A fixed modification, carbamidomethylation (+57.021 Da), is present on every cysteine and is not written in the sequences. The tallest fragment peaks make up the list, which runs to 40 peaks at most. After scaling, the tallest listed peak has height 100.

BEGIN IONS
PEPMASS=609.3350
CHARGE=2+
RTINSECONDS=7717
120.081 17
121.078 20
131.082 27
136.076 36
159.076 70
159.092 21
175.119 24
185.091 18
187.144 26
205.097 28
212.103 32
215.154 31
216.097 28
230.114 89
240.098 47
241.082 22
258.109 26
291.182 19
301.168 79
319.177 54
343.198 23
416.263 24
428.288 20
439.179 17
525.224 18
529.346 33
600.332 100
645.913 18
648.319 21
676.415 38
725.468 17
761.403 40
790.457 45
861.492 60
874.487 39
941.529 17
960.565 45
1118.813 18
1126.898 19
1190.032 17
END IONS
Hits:
* QEVANFILQR (0.99)
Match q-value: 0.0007
Precursor neutral mass: 1216.655 Da
Ions assigned:
175.119  y1
416.263  y3
529.346  y4
676.415  y5
790.457  y6
861.492  y7
960.565  y8
258.109  b2
240.098  b2-H2O
241.082  b2-NH3
230.114  a2
600.332  precursor-H2O++
120.081  immonium F

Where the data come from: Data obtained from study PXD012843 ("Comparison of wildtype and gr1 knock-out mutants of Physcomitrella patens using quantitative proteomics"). Derived from Physcomitrium patens. The study asks how loss of the plastid/mitochondrial glutathione reductase GR1 affects the moss proteome and redox balance. Wild-type background (redox sensor line) and gr1 knockout protonema were metabolically labelled with 15N and mixed, under low light or after 1 h of high light, with one label swap per light condition. Digestion enzyme: trypsin. Note that the data were acquired on Q Exactive with HCD fragmentation.